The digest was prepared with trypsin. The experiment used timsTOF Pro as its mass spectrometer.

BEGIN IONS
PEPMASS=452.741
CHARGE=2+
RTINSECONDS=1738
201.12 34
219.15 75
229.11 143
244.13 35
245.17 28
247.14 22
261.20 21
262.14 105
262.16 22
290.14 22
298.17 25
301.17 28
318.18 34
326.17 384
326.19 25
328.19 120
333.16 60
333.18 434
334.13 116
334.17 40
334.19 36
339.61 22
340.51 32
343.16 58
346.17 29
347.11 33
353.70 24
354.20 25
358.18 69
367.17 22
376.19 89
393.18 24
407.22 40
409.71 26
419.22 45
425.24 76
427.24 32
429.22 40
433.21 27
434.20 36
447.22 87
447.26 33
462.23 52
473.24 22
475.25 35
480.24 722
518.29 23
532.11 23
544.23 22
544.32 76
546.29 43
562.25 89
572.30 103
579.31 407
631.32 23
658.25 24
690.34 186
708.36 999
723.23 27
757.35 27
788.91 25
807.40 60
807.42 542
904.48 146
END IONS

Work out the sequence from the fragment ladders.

Precursor m/z = 452.741, charge = 2+, neutral mass = 903.467 Da.

y ions in order from the C-terminus, measured from water plus a proton (19.018):
y2 262.14: +243.12 = perhaps D + K, or R + S (order unknown)
y3 333.18: +71.04 = A
y4 480.24: +147.06 = F
y5 579.31: +99.07 = V
y6 708.36: +129.05 = E
y7 807.42: +99.06 = V
Subtracting the last y ion from MH+: 97.05 = P

b series (read from the N-terminus; start 1.007, a proton):
b ion 326.17: +325.16 = a gap, left open
b ion 425.24: +99.07 = V
b ion 572.30: +147.06 = F
Interval from the last b ion to the full peptide (MH+ less H2O): 314.16 = perhaps K + W (order unknown)

Combined: PVEVFA[243.12]. These steps give only the mass of each gap.

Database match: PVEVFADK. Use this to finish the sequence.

The gap of 243.12 is DK, calculated 243.122.
The peptide's calculated mass is 903.470 Da.

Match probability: 0.99
Fragment assignments: {"262.14": "y2", "333.18": "y3", "480.24": "y4", "579.31": "y5", "708.36": "y6", "807.42": "y7", "326.17": "b3", "425.24": "b4", "572.30": "b5", "244.13": "y2-H2O", "462.23": "y4-H2O", "690.34": "y6-H2O", "346.17": "y6-NH3²⁺", "407.22": "b4-H2O", "298.17": "a3", "904.48": "prec", "219.15": "VF-CO internal", "247.14": "VF internal", "328.19": "VEV internal", "358.18": "EVF-H2O internal", "376.19": "EVF internal", "433.21": "VFAD internal", "447.22": "EVFA internal", "475.25": "VEVF internal"}